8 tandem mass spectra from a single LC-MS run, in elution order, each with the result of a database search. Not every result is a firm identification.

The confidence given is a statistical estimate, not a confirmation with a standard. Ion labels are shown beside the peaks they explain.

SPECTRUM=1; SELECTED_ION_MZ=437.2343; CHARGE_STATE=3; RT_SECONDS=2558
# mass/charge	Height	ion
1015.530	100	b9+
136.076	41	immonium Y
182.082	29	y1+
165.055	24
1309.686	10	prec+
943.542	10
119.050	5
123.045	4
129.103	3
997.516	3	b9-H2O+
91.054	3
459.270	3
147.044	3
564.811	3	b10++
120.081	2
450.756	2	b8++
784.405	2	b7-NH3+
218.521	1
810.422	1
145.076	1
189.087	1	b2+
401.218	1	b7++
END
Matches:
  STQRRTAVDLY (prob. 95%)
Cleavages seen: 5 of 10; Protein: GON-4-like protein (GON4L, Q3T8J9)

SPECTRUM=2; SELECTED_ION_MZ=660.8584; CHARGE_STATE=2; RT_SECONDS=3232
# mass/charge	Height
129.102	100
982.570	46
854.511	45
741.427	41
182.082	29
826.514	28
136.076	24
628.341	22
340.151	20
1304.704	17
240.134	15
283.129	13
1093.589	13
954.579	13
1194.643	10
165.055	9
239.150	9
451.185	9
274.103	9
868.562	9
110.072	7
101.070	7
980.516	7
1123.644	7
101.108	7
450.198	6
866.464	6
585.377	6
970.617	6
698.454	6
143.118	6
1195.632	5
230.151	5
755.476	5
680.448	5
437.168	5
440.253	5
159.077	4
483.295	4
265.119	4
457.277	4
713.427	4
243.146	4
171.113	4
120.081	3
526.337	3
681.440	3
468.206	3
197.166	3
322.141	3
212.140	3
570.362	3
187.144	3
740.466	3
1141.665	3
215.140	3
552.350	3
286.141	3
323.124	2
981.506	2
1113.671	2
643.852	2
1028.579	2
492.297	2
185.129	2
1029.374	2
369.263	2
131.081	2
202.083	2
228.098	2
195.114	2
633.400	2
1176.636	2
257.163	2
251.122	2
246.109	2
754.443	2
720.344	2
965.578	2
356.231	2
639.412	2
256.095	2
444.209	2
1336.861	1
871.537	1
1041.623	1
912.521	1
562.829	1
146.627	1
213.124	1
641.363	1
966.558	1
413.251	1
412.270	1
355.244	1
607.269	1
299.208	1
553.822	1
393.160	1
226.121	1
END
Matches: unknown

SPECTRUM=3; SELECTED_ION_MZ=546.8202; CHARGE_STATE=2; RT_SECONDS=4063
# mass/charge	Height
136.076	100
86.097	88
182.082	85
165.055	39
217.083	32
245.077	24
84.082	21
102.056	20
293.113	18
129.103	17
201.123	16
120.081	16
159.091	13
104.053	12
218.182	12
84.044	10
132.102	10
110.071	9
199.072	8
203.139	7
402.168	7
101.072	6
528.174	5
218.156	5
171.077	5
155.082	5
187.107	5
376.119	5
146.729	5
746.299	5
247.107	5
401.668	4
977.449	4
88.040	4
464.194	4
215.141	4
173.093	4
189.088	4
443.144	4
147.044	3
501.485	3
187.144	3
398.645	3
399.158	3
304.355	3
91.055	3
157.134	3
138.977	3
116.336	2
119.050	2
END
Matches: no peptide assigned

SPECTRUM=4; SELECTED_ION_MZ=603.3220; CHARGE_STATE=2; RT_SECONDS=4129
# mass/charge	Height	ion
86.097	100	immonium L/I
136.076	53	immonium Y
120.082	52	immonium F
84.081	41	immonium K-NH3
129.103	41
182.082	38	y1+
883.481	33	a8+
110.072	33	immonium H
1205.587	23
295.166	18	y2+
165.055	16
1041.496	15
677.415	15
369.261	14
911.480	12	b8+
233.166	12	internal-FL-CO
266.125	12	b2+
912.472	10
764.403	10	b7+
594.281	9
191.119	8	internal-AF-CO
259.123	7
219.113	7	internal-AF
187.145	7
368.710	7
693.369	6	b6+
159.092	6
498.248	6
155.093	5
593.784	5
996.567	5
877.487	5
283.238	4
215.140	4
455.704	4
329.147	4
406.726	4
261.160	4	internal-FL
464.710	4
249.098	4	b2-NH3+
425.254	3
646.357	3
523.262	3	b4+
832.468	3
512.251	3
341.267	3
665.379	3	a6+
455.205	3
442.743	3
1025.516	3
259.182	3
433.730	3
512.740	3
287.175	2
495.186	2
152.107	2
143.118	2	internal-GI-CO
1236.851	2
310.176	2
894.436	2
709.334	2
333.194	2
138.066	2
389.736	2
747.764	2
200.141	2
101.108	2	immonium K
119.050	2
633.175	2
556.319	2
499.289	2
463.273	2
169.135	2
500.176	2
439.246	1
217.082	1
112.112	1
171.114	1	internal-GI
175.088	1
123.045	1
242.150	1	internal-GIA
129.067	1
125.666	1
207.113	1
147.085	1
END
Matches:
  HQKEGIAFLY (prob. 90%)
Cleavages seen: 6 of 9; Protein: DNA excision repair protein ERCC-6-like (ERCC6L, Q2NKX8)

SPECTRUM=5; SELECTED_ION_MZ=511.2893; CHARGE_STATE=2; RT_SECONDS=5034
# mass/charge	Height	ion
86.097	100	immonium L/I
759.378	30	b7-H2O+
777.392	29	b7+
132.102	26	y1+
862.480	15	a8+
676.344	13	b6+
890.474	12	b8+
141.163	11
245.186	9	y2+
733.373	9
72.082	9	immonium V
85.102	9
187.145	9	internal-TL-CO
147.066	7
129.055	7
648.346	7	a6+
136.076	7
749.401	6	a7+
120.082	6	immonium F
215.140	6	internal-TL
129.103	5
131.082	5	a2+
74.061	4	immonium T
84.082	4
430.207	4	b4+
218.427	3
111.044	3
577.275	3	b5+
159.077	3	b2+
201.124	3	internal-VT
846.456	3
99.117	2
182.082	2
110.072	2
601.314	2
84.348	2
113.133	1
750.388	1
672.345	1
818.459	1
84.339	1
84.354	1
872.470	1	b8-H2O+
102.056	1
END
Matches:
  SADRFVTLL (prob. 95%)
Cleavages seen: 6 of 8; Protein: Protein CIP2A (CIP2A, Q8TCG1)

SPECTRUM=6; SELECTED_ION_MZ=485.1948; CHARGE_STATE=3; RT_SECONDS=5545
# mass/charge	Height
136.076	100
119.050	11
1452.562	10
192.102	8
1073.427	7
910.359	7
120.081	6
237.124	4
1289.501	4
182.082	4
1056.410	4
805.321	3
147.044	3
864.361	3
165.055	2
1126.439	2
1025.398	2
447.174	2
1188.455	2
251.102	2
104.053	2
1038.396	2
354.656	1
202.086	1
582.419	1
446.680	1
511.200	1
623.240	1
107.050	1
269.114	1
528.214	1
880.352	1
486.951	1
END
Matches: not identified

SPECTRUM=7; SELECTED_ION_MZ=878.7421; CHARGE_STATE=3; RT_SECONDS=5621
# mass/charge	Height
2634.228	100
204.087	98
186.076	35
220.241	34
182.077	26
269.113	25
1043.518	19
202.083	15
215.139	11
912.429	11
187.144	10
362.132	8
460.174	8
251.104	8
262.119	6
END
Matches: no peptide assigned

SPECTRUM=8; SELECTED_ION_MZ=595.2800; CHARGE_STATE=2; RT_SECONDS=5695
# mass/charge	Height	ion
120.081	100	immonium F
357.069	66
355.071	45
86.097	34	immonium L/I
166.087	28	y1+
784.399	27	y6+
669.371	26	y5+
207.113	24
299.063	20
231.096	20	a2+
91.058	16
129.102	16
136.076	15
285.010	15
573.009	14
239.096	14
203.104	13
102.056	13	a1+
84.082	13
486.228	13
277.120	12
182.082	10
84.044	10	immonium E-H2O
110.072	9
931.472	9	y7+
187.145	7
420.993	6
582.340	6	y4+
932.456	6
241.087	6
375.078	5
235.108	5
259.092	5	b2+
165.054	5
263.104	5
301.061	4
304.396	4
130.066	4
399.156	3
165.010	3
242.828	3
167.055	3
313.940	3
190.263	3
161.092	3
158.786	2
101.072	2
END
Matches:
  EEFDSFRIF (prob. 90%)
Cleavages seen: 5 of 8; Protein: Guided entry of tail-anchored proteins factor CAMLG (CAMLG, P49069)

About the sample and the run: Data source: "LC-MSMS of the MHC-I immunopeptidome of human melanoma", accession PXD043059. Species sampled: Homo sapiens. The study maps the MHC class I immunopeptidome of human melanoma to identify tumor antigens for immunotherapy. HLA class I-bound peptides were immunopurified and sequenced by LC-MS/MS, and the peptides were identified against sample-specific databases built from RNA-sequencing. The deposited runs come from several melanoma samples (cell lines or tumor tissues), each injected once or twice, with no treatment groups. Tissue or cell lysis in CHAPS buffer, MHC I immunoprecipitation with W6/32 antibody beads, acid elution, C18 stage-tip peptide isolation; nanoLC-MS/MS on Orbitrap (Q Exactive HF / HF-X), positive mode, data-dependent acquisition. Conditions of this sample: extract: MHC class I immunoprecipitated peptides. Proteolytic digestion was not part of the sample preparation.